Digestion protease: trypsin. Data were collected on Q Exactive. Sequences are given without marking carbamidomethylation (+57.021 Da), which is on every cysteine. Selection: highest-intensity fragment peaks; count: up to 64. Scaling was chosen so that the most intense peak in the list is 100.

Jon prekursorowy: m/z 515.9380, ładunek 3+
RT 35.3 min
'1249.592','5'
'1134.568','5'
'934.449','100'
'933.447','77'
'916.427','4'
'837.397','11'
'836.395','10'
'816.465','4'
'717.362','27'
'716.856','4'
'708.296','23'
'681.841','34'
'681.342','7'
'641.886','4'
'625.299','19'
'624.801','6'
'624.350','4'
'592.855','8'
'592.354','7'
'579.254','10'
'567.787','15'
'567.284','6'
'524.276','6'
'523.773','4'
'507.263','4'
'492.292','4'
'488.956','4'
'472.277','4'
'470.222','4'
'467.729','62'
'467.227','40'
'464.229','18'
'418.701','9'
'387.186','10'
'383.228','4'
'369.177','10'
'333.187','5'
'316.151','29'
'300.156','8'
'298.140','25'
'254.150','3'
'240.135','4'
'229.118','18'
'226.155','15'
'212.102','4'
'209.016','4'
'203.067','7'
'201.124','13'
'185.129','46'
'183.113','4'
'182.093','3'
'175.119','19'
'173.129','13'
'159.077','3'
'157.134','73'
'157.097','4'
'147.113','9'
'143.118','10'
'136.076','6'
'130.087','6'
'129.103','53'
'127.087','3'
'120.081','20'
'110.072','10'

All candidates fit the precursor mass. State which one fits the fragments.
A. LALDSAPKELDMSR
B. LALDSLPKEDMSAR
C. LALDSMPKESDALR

Selected: B, LALDSLPKEDMSAR.

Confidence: 99%
Fragment ions:
157.134,a2+
175.119,y1+
185.129,b2+
298.140,int. LDS-H2O
300.156,int. ALD
316.151,int. LDS
333.187,y3+
387.186,int. ALDS
418.701,y7++
464.229,y4+
467.227,y8++
470.222,int. PKED
523.773,y9++
567.284,y10++
579.254,y5+
624.801,y11++
681.342,y12++
708.296,y6+
716.856,y13++
836.395,y7+
916.427,y8-NH3+
933.447,y8+